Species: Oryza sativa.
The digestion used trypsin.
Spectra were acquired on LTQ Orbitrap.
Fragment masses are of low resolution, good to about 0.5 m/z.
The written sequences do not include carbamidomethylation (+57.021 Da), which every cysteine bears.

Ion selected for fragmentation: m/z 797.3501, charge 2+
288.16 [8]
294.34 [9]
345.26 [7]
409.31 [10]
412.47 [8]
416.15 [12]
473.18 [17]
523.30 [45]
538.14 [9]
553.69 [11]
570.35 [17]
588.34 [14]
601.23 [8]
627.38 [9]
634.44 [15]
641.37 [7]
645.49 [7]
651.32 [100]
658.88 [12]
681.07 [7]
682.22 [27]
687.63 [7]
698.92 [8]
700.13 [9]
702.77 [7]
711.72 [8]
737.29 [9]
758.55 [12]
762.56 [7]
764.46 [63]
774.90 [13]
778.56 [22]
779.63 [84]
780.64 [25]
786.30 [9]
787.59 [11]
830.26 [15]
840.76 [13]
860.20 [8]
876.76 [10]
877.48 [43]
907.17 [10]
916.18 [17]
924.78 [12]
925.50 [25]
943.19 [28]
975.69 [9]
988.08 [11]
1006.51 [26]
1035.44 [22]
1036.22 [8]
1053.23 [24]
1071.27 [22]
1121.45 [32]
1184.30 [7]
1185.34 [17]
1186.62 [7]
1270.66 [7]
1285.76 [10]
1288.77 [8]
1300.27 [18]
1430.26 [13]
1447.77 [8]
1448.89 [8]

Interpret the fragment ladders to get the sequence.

The precursor at m/z 797.3501, charge 2+, has a neutral mass of 1592.686 Da.

y ions, from the C-terminus, starting at water plus a proton (19.018):
y2 294.34: +275.32 = maybe C(+57.02) + D, or F + K/Q, or K/Q + M(+15.99); order not shown
y3 409.31: +114.97 = D
y4 523.30: +113.99 = N
y5 651.32: +128.02 = K/Q
y6 764.46: +113.14 = L/I
y7 877.48: +113.02 = L/I
y8 1006.51: +129.03 = E
y9 1121.45: +114.94 = D
Going from the last y ion to the whole peptide (MH+): 472.24 = a gap of unknown composition

b-ion series, N-terminus onward, starting at 1.007 (a proton):
b ion 288.16: +287.15 = maybe M + R, or T + W; order not shown
b ion 345.26: +57.10 = G
b ion 473.18: +127.92 = K/Q
b ion 588.34: +115.16 = D
b ion 830.26: +241.92 = maybe E + L/I, or K/Q + N; order not shown
b ion 1071.27: +241.01 = maybe K/Q + L/I; order not shown
b ion 1185.34: +114.07 = N
b ion 1447.77: +262.43 = maybe D + F, or D + M(+15.99), or M + M, or V + Y; order not shown
Last b ion to MH+ minus water: 127.91 = K/Q

The complement of y 294.34 lies 147.41 from b 1447.77: F

Result: <287.15>G(K/Q)DELL(K/Q)NDF(K/Q), incomplete where a mass is shown. Read L as L or I.

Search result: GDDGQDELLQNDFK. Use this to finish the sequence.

287.15: GDD, 287.075 by calculation
The peptide's calculated mass is 1592.695 Da.

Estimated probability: 0.99
Annotation: y2 (294.34), y3 (409.31), y4 (523.30), y5 (651.32), y6 (764.46), y7 (877.48), y8 (1006.51), y9 (1121.45), y12^2+ (711.72), b3 (288.16), b4 (345.26), b5 (473.18), b6 (588.34), b8 (830.26), b10 (1071.27), b11 (1185.34), b13 (1447.77), y11-H2O (1288.77), b6-H2O (570.35), b7-NH3 (700.13), b9-H2O (925.50), b13 M+1 (1448.89)